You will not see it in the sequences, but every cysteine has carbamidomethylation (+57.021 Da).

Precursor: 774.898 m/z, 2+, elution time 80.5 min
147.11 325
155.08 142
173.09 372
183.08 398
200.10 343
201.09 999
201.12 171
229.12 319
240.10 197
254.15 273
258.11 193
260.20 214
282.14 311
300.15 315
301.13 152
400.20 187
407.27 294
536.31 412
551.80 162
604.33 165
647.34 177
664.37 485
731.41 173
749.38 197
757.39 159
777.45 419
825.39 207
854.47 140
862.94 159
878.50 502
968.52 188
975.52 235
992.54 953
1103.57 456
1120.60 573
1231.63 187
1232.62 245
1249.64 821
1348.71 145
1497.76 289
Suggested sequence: EAVEQNTLQEFLK
Estimated confidence: 0.99
Runners-up: none found
Modified residues: none
Chemical formula: C68H109N17O24
Share of listed intensity explained: 78%
Bonds covered: 11 of 12
Organism: Homo sapiens
Marked peaks:
147.11 y1
173.09 a2
183.08 b2-H2O
201.09 b2
201.12 int(VE-CO)
229.12 int(VE)
240.10 int(EQ-H2O)
258.11 int(EQ)
260.20 y2
282.14 b3-H2O
300.15 b3
407.27 y3
536.31 y4
551.80 y9-H2O++
647.34 y5-NH3
664.37 y5
777.45 y6
878.50 y7
975.52 y8-NH3
992.54 y8
1103.57 y9-NH3
1120.60 y9
1231.63 y10-H2O
1232.62 y10-NH3
1249.64 y10
1348.71 y11

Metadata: The sample comes from Homo sapiens. Sample conditions: strain: NB4; material: cells; medium: RPMI-1640; method: label-free nanoLC-MS/MS, Q Exactive, Top10 HCD. Which fragmentation method? HCD.